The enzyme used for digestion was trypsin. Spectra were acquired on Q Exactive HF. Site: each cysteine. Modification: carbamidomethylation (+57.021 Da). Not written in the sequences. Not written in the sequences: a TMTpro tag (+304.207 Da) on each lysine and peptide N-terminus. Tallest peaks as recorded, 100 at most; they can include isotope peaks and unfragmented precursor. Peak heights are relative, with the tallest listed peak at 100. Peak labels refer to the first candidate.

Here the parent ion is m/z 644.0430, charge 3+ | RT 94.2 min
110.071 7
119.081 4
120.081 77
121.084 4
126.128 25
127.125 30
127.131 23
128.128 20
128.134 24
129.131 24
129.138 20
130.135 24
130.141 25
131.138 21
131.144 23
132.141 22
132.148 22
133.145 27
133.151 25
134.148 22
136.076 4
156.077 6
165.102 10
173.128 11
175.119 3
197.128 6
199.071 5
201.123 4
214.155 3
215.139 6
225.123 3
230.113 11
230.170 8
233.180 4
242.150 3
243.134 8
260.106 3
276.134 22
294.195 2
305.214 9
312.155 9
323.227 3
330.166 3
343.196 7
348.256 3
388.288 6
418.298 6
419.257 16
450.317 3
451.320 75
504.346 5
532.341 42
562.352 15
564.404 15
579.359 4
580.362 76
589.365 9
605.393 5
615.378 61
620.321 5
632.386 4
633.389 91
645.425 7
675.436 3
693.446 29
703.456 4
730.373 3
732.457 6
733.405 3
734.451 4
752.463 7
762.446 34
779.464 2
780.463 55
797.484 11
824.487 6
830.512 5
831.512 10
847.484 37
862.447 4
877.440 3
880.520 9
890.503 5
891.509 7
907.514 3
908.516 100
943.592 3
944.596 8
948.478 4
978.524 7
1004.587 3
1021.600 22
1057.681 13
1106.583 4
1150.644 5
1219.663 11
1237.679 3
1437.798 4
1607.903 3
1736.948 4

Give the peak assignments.
451.320 y1+; 580.362 y2+; 693.446 y3+; 419.257 b1+; 532.341 b2+; 633.389 b3+; 780.463 b4+; 908.516 b5+; 1021.600 b6+; 1150.644 b7+; 1237.679 b8+; 562.352 y2-H2O+; 675.436 y3-H2O+; 891.509 y5-H2O+; 615.378 b3-H2O+; 762.446 b4-H2O+; 890.503 b5-H2O+; 1219.663 b8-H2O+; 504.346 a2+; 605.393 a3+; 752.463 a4+; 880.520 a5+; 173.128 internal SL-CO; 197.128 internal LT-H2O; 201.123 internal SL; 214.155 internal QL-CO; 215.139 internal LT; 225.123 internal LE-H2O; 242.150 internal QL; 243.134 internal LE; 276.134 internal FQ; 312.155 internal LES-H2O; 330.166 internal LES; 120.081 F immonium; 305.214 tag ion; 126.128 reporter ion; 127.125 reporter ion; 127.131 reporter ion; 128.128 reporter ion; 128.134 reporter ion; 129.131 reporter ion; 129.138 reporter ion; 130.135 reporter ion; 130.141 reporter ion; 131.138 reporter ion; 131.144 reporter ion; 132.141 reporter ion; 132.148 reporter ion; 133.145 reporter ion; 133.151 reporter ion; 134.148 reporter ion; 121.084 F immonium M+1

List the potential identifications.
NLTFQLESLEK
Chance of being right: 0.99

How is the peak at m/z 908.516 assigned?
That peak, m/z 908.516, is b5+: the first 5 residues (NLTFQ), charge 1+.

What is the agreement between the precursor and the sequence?
The calculated value is m/z 644.0429, and the resulting error is +0.2 ppm.

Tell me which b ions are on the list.
b1, b2, b3, b4, b5, b6, b7 and b8.